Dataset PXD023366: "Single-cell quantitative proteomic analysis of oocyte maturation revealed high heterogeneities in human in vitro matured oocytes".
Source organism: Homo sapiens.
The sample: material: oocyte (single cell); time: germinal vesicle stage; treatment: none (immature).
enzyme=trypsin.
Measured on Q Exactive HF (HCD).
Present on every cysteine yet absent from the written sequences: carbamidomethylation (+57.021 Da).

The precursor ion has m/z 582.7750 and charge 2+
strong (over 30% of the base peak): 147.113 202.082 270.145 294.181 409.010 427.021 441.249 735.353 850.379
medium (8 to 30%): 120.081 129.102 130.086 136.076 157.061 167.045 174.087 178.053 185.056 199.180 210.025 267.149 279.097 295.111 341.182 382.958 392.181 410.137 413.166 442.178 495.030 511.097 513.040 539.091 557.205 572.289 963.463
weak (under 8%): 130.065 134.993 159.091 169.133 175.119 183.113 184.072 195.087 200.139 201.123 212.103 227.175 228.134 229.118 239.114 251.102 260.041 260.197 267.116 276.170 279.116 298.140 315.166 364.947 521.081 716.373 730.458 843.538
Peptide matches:
1. SNLDYMFFK (confident)
PTMs: none
Formula: C55H77N11O15S
Precursor mass error: +2.8 ppm
Explained intensity: 63%
Backbone bonds with an ion: 7 of 8
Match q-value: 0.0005
Peptide ends: one end was not made by the enzyme
Order taken from the database: S1-N2
Annotation: 120.081 = Imm-F, 129.102 = y1-H2O, 130.086 = y1-NH3, 136.076 = Imm-Y, 147.113 = y1, 174.087 = a2, 184.072 = b2-H2O, 185.056 = b2-NH3, 200.139 = int NL-CO, 201.123 = int LD-CO, 202.082 = b2, 228.134 = int NL, 229.118 = int LD, 251.102 = int DY-CO, 267.116 = int YM-CO, 276.170 = y2-H2O, 279.097 = int DY, 279.116 = int MF, 294.181 = y2, 295.111 = int YM, 298.140 = b3-NH3, 315.166 = b3, 392.181 = int LDY, 410.137 = int DYM, 413.166 = b4-NH3, 441.249 = y3, 442.178 = int YMF, 557.205 = int DYMF, 572.289 = y4, 735.353 = y5, 850.379 = y6, 963.463 = y7